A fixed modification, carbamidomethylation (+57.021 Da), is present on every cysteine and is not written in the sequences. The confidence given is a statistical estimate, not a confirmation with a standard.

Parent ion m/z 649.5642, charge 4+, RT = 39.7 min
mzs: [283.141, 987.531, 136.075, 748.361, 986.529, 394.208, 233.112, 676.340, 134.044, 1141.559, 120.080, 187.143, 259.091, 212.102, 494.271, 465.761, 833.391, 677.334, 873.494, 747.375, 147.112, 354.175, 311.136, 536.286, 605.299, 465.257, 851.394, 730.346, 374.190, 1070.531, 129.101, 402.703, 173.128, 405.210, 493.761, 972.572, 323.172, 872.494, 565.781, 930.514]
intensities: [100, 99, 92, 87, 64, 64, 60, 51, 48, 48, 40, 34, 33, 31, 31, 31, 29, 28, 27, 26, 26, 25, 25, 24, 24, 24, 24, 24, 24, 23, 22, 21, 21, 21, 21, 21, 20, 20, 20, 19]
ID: LYQSAGGAPPGAAPGGAAGGAGGPTIEEVD (tentative, 60%)
Peaks accounted for:
134.044,y1
233.112,y2
405.210,b3
677.334,b7
748.361,b8
1070.531,b12
1141.559,b13
730.346,b8-H2O
212.102,int. PGG
283.141,int. GGAP
323.172,int. GAPP
354.175,int. PGGAA
394.208,int. PPGAA
136.075,imm(Y)

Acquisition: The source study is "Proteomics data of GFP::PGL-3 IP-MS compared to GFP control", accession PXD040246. The sample was taken from Caenorhabditis elegans. Sample details: material: embryos; treatment: heat stress (26 °C); extract: GFP-Trap immunoprecipitation. The protease used was trypsin. Fragmentation was carried out by HCD, with Orbitrap Exploris 480 as the instrument.